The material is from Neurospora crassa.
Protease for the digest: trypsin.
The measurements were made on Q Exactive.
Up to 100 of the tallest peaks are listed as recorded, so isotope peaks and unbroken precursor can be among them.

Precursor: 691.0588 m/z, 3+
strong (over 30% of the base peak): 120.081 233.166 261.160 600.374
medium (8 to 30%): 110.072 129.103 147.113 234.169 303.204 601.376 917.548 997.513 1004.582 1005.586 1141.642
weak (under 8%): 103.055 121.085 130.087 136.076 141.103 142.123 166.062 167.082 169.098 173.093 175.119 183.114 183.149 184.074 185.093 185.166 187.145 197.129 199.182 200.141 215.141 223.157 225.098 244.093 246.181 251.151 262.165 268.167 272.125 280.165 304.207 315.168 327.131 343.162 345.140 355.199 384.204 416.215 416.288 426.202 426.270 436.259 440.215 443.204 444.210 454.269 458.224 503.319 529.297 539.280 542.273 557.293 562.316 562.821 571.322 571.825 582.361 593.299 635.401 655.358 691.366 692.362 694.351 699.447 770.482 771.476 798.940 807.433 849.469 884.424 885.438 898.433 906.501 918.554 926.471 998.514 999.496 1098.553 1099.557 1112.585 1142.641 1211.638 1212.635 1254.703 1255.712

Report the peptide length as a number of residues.
Length: 20 residues.

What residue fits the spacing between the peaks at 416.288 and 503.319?
The spacing comes out at 87.031. That corresponds to serine (S), residue mass 87.032.

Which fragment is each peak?
233.166	a2
120.081	imm(F)
600.374	y6
261.160	b2
110.072	imm(H)
147.113	y1
1004.582	y10
601.376	y6 isotope
1141.642	y11
234.169	a2 isotope
129.103	y1-H2O
303.204	y3
1005.586	y10 isotope
917.548	y9
1142.641	y11 isotope
130.087	y1-NH3
215.141	internal-IT
345.140	internal-TAGD
571.322	y11 2+
454.269	internal-PSLGV
251.151	internal-IH
416.288	y4
355.199	internal-AVPS
187.145	internal-IT-CO
121.085	imm(F) isotope
770.482	y8
849.469	y17 2+
223.157	internal-IH-CO
699.447	y7
197.129	internal-VP
262.165	b2 isotope
343.162	internal-AGDV
244.093	internal-AGD
562.316	y11-H2O 2+
246.181	y2
571.825	y11 2+ isotope
173.093	internal-TA
225.098	internal-HS
918.554	y9 isotope
272.125	internal-GDV
562.821	y11-H2O 2+ isotope
443.204	internal-HSFA
268.167	internal-AVP
503.319	y5
167.082	internal-PS-H2O
304.207	y3 isotope
798.940	y16 2+
582.361	y6-H2O
185.093	internal-PS

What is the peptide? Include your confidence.
FIITAGDVIHSFAVPSLGVK
ID confidence: 0.99
Other candidates: none found